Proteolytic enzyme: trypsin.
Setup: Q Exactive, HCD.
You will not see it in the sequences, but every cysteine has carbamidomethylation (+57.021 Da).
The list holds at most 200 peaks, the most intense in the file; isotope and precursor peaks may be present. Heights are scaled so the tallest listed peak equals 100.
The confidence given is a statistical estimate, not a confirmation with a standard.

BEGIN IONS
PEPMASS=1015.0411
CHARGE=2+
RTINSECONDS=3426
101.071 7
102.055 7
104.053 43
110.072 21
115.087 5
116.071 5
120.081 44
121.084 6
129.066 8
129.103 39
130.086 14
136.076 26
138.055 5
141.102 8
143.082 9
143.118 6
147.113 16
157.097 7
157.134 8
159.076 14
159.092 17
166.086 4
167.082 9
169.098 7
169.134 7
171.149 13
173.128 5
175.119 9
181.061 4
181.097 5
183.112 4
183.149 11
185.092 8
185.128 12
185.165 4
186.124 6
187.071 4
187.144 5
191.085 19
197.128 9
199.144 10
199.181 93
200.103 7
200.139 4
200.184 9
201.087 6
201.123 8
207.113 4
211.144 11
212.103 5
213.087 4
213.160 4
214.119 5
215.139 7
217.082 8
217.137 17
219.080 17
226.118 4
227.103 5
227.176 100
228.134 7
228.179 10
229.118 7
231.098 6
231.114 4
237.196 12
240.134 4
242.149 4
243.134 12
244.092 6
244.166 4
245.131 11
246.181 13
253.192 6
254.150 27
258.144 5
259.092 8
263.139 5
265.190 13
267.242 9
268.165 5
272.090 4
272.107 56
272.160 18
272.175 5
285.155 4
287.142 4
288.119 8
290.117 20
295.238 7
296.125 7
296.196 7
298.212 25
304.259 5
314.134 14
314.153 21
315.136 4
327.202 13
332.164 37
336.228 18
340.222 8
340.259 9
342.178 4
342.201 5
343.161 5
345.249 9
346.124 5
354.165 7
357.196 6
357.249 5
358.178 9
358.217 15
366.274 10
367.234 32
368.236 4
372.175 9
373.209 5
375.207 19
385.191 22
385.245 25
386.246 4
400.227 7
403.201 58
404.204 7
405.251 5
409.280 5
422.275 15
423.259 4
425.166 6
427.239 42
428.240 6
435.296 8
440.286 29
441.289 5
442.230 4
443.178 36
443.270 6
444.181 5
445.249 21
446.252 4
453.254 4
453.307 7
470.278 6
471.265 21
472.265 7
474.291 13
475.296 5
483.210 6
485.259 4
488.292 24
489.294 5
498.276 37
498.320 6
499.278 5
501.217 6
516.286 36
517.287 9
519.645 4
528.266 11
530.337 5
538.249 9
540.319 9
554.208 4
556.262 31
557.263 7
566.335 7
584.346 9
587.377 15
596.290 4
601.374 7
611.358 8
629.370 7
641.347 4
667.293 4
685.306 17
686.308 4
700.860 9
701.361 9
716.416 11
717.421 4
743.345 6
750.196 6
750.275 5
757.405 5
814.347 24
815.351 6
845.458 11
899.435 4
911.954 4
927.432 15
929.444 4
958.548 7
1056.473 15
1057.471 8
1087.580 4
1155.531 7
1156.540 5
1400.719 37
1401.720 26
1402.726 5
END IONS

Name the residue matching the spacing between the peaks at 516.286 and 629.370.
The interval measures 113.084 and matches leucine or isoleucine (L/I), residue mass 113.084.

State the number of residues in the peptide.
It contains 18 residues.

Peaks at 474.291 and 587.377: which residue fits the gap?
The gap equals 113.086 and corresponds to leucine or isoleucine (L/I), which has a residue mass of 113.084.

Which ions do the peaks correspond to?
imm(E) (102.055); imm(M) (104.053); y1-H2O (129.103); y1-NH3 (130.086); y1 (147.113); a2 (199.181); a2 iso1 (200.184); b2 (227.176); b2 iso1 (228.179); y2 (246.181); LAS-H2O internal (254.150); ASM-H2O internal (272.107); LAS internal (272.160); ASM internal (290.117); PSE-H2O internal (296.125); b3 (298.212); PSE internal (314.134); SML-H2O internal (314.153); PSE internal iso1 (315.136); SML internal (332.164); LEV internal (342.201); y3 (345.249); SEE internal (346.124); EEI-H2O internal (354.165); a4 (357.249); b4-H2O (367.234); b4-H2O iso1 (368.236); EEI internal (372.175); b4 (385.245); b4 iso1 (386.246); LASM internal (403.201); LASM internal iso1 (404.204); PSEE internal (443.178); PSEE internal iso1 (444.181); y4 (474.291); y4 iso1 (475.296); IEEL internal (485.259); a5 (488.292); a5 iso1 (489.294); b5-H2O (498.276); b5-H2O iso1 (499.278); EEIE internal (501.217); b5 (516.286); b5 iso1 (517.287); PSEEI internal (556.262); PSEEI internal iso1 (557.263); y5 (587.377); a6 (601.374); b6-H2O (611.358); b6 (629.370); PSEEIE internal (685.306); PSEEIE internal iso1 (686.308); y12^2 (700.860); y12^2 iso1 (701.361); y6 (716.416); y6 iso1 (717.421); y13^2 (757.405); y7 (845.458); y8 (958.548); y9 (1087.580); y12 (1400.719); y12 iso1 (1401.720); y12 iso2 (1402.726)

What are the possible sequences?
LLASMLPSEEIEELEVVK (very high, 99%)

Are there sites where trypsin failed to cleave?
Missed sites: 0.